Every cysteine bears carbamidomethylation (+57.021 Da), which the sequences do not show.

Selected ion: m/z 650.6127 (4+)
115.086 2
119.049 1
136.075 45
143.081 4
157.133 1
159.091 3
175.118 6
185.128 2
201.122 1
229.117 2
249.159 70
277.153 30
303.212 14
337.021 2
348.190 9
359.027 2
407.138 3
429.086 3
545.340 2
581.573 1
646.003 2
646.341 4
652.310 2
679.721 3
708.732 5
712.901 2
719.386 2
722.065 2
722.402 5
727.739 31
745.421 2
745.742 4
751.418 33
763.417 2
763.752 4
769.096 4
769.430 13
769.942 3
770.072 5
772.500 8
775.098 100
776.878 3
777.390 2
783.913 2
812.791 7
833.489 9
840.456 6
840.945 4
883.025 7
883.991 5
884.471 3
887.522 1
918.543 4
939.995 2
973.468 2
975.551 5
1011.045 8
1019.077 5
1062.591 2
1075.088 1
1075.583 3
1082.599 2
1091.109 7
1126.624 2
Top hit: YLAAGSSNAVKLSRFFDKVIEKR (confidence 0.99)
Formula: C118H191N33O33
Calculated mass: 2598.4282 Da
Intensity explained: 79%
Backbone bonds with an ion: 15 of 22
Measured neutral mass: 2598.422 Da
Assignments:
115.086 2 internal AA-CO
119.049 1 n/a
136.075 45 imm(Y)
143.081 4 internal AA
157.133 1 internal LA-CO
159.091 3 n/a
175.118 6 y1
185.128 2 internal LA
201.122 1 internal LS
229.117 2 n/a
249.159 70 a2
277.153 30 b2
303.212 14 y2
337.021 2 n/a
348.190 9 b3
359.027 2 n/a
407.138 3 n/a
429.086 3 n/a
545.340 2 y4
581.573 1 y21(4+)
646.003 2 n/a
646.341 4 n/a
652.310 2 n/a
679.721 3 y17(3+)
708.732 5 y18(3+)
712.901 2 y11(2+)
719.386 2 n/a
722.065 2 n/a
722.402 5 n/a
727.739 31 y19(3+)
745.421 2 n/a
745.742 4 n/a
751.418 33 y20(3+)
763.417 2 n/a
763.752 4 n/a
769.096 4 n/a
769.430 13 n/a
769.942 3 n/a
770.072 5 n/a
772.500 8 y6
775.098 100 y21(3+)
776.878 3 n/a
777.390 2 n/a
783.913 2 n/a
812.791 7 y22(3+)
833.489 9 y13(2+)
840.456 6 n/a
840.945 4 n/a
883.025 7 y14(2+)
883.991 5 n/a
884.471 3 n/a
887.522 1 y7
918.543 4 y15(2+)
939.995 2 n/a
973.468 2 n/a
975.551 5 n/a
1011.045 8 n/a
1019.077 5 y17(2+)
1062.591 2 y18(2+)
1075.088 1 n/a
1075.583 3 b20-H2O(2+)
1082.599 2 y19-NH3(2+)
1091.109 7 y19(2+)
1126.624 2 y20(2+)

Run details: Species sampled: Homo sapiens. Peptides were generated by digestion with trypsin. The peptide ions were fragmented by HCD.